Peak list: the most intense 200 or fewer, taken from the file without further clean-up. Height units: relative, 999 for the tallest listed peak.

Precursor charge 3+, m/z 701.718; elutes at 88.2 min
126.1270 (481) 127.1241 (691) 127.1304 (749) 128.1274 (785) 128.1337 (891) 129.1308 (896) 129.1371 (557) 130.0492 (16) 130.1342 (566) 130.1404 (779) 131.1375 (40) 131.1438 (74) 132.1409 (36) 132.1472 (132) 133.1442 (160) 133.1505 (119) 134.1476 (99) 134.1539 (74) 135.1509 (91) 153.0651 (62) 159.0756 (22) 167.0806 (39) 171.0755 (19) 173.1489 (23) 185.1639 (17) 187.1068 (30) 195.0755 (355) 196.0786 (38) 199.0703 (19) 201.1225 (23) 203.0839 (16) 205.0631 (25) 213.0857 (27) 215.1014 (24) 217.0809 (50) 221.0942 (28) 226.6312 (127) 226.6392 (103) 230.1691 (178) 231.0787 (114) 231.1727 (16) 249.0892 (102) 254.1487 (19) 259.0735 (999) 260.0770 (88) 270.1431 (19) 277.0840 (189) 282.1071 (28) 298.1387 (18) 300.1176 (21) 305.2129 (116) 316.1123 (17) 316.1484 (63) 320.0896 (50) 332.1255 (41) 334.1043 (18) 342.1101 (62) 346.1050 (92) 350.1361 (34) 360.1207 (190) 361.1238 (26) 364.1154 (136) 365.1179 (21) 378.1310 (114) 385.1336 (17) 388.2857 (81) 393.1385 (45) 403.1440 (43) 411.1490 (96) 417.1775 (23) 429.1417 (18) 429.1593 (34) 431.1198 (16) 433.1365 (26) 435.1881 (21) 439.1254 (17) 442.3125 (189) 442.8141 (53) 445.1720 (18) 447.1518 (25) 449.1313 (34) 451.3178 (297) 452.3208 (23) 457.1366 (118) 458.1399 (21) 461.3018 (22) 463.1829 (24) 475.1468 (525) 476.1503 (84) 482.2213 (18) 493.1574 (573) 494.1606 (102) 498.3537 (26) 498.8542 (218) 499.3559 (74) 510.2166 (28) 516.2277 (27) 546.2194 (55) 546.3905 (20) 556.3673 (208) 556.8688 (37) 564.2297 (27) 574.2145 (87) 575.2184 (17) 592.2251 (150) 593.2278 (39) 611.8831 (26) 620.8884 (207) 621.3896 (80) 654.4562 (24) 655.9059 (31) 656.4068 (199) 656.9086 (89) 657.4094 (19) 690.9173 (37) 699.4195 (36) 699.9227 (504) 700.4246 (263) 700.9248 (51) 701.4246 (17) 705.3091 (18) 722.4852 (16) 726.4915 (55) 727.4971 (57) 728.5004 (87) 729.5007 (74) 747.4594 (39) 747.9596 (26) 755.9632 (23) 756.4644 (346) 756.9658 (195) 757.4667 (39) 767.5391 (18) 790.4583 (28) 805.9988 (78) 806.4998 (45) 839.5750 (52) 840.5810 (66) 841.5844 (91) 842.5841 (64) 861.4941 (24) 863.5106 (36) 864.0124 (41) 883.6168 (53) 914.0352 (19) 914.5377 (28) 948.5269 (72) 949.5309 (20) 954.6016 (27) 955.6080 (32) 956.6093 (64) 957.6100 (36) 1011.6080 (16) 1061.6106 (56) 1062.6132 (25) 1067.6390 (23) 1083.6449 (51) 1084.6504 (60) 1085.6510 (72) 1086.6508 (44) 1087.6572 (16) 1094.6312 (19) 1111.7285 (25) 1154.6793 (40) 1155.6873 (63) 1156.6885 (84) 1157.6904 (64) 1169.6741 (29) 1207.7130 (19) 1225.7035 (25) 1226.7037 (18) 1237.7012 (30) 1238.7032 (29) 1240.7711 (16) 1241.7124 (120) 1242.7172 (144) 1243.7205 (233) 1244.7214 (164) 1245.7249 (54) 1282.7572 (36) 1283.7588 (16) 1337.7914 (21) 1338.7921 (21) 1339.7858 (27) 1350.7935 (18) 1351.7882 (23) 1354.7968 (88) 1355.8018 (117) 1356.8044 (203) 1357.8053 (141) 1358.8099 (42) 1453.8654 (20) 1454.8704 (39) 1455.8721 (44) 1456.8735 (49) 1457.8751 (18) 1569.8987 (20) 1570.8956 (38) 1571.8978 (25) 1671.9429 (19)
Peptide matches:
* [+42.0106]-SM[+15.9949]TDVLSAEDIK[+304.2071]K[+304.2071], confident
Calculated mass: 2102.1426 Da
Organism: Mus musculus
Residues the ladder does not order: S1-M2
Annotated peaks:
126.1270: reporter
127.1241: reporter
127.1304: reporter
128.1274: reporter
128.1337: reporter
129.1308: reporter
129.1371: reporter
130.1342: reporter
130.1404: reporter
131.1375: reporter
131.1438: reporter
132.1409: reporter
132.1472: reporter
133.1442: reporter
133.1505: reporter
134.1476: reporter
134.1539: reporter
135.1509: reporter
159.0756: internal-SA
187.1068: internal-DV-CO
199.0703: internal-TD-H2O
201.1225: internal-LS
213.0857: b2-CH4SO
215.1014: internal-DV
217.0809: internal-TD
249.0892: a2
259.0735: b2-H2O
260.0770: b2-H2O+i
277.0840: b2
298.1387: internal-TDV-H2O
305.2129: tag ion
316.1123: internal-AED
316.1484: internal-TDV
346.1050: internal-M[+15.9949]TD-H2O
350.1361: a3
360.1207: b3-H2O
361.1238: b3-H2O+i
364.1154: internal-M[+15.9949]TD
365.1179: internal-M[+15.9949]TD+i
378.1310: b3
403.1440: internal-SAED
429.1593: b4-CH4SO
442.3125: y2(2+)
442.8141: y2(2+)+i
451.3178: y1
452.3208: y1+i
463.1829: internal-M[+15.9949]TDV
475.1468: b4-H2O
476.1503: b4-H2O+i
493.1574: b4
494.1606: b4+i
498.8542: y3(2+)
499.3559: y3(2+)+i
546.3905: internal-IK[+304.2071]
556.3673: y4(2+)
556.8688: y4(2+)+i
564.2297: a5
574.2145: b5-H2O
575.2184: b5-H2O+i
592.2251: b5
593.2278: b5+i
611.8831: y5-H2O(2+)
620.8884: y5(2+)
621.3896: y5(2+)+i
656.4068: y6(2+)
656.9086: y6(2+)+i
657.4094: y6(2+)+2i
690.9173: y7-H2O(2+)
699.9227: y7(2+)
700.4246: y7(2+)+i
700.9248: y7(2+)+2i
701.4246: y7(2+)+3i
705.3091: b6
747.4594: y8-H2O(2+)
747.9596: y8-H2O(2+)+i
756.4644: y8(2+)
756.9658: y8(2+)+i
757.4667: y8(2+)+2i
790.4583: internal-EDIK[+304.2071]
805.9988: y9(2+)
806.4998: y9(2+)+i
863.5106: y10(2+)
864.0124: y10(2+)+i
883.6168: y2
914.0352: y11(2+)
914.5377: y11(2+)+i
1111.7285: y4
1240.7711: y5

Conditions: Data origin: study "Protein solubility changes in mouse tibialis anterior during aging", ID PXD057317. Material from Mus musculus was analysed. Tissue fractions run on short SDS gels, in-gel trypsin digestion, 18-plex TMT labelling, pooled, basic pH reverse-phase HPLC fractionation, nano C18 LC-MS/MS (90 min) on Orbitrap Exploris 480, data-dependent HCD. Recorded for this sample: material: tibialis anterior muscle; fraction: 54. The sample was digested using trypsin. MS/MS on Orbitrap Exploris 480, fragmentation by HCD.